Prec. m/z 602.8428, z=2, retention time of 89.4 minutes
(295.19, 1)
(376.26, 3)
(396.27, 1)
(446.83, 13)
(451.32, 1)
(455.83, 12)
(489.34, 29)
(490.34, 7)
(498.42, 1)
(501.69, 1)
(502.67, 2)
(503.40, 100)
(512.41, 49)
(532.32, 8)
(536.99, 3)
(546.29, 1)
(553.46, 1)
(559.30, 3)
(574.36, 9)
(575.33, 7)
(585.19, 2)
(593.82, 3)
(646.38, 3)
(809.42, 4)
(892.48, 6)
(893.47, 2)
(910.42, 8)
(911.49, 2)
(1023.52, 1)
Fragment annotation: [(295.19, "y2"), (396.27, "y3"), (559.30, "y4"), (646.38, "b3"), (809.42, "b4"), (910.42, "b5"), (1023.52, "b6"), (892.48, "b5-H2O"), (593.82, "precursor-H2O++"), (893.47, "b5-H2O 13C"), (911.49, "b5 13C")]
Call: (tmtpro)-DLIYTLY - 0.80 / anything else - 0.20

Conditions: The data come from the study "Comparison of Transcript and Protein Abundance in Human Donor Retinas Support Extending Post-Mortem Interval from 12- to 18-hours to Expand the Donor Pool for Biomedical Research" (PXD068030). organism=Homo sapiens. Experimental condition: material: retina (macular punch inferior to fovea); mixed in multiplex: post-mortem interval 12 h and 18 h, 7 donors; fraction: high pH fraction 25% acetonitrile. Enzyme used for proteolysis: trypsin. Fragment spectra were generated by CID and measured on Orbitrap Eclipse. Fragment m/z values are accurate only to about 0.5.